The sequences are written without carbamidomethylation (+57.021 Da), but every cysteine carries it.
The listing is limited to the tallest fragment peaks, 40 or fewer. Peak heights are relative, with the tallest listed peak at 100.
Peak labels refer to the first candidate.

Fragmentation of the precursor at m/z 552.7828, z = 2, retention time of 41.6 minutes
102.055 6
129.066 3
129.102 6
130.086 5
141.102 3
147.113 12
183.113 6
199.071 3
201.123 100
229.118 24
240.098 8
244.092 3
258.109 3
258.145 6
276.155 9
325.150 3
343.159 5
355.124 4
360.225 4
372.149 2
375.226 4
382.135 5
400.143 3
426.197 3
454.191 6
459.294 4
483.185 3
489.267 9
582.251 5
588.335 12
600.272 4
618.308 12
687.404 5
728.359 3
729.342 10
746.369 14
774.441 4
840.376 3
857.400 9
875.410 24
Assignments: {"102.055": "a1", "129.102": "y1-H2O", "130.086": "y1-NH3", "147.113": "y1", "199.071": "b2-H2O", "360.225": "y3", "400.143": "b4-H2O", "459.294": "y4", "588.335": "y5", "687.404": "y6", "774.441": "y7"}
Proposed sequence: ESNSVEVNVK
Certainty: 99%
Modifications: none
Theoretical neutral mass: 1103.5459 Da
Intensity explained: 18%
Bonds covered: 6 of 9
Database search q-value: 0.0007
Neutral mass: 1103.551 Da
Probably co-isolated: DLEQENVEK [z=2] - b2 229.118, y2 276.155, y3 375.226, y4 489.267, y5 618.308, y6 746.369, y7 875.410

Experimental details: Enzyme used for proteolysis: trypsin. The fragments were produced by HCD.